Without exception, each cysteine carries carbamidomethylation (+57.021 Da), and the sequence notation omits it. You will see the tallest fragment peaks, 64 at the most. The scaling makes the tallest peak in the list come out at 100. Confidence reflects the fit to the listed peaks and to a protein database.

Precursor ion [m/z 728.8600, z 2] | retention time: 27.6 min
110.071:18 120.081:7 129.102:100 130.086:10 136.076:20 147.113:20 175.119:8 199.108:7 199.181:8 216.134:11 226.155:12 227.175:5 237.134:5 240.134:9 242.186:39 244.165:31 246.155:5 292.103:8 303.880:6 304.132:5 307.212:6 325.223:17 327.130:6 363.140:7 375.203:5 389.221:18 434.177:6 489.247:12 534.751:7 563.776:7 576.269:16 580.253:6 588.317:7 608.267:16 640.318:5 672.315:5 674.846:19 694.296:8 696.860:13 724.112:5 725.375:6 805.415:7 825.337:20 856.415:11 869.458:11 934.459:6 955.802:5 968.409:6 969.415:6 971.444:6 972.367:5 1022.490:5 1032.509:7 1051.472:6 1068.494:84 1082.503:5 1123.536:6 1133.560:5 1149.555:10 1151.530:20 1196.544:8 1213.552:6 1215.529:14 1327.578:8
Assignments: 110.07 = imm H, 129.10 = y1-H2O, 130.09 = y1-NH3, 147.11 = y1, 226.16 = y2-H2O, 237.13 = HV internal, 242.19 = b2, 244.17 = y2, 325.22 = b3-CH4SO, 375.20 = y3, 389.22 = b3, 489.25 = y4, 534.75 = y9 2+, 576.27 = y10-CH4SO 2+, 580.25 = PDMHV internal, 588.32 = y5, 608.27 = y10 2+, 640.32 = y11-CH4SO 2+, 672.32 = y11 2+, 694.30 = PDMHVN internal, 696.86 = prec-CH4SO 2+, 725.38 = y6, 856.42 = y7, 971.44 = y8, 1051.47 = y9-NH3, 1068.49 = y9, 1082.50 = b9, 1149.56 = b10-CH4SO, 1151.53 = y10-CH4SO, 1213.55 = b10, 1215.53 = y10
Possible sequences:
  LKM[Oxidation]PDMHVNMPK (99%)
Elemental formula: C62H105N17O17S3; Monoisotopic mass: 1455.7036 Da; Share of listed intensity explained: 68%; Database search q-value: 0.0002; Measured neutral mass: 1455.705 Da; Residues the ladder does not order: none

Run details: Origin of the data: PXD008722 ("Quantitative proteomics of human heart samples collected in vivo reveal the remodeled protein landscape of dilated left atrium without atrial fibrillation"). The sample analysed here came from Homo sapiens. Sample conditions: material: right atrium biopsy; clinical group: mitral valve regurgitation; fraction: 4. Digestion: trypsin. Acquisition: HCD on Q Exactive.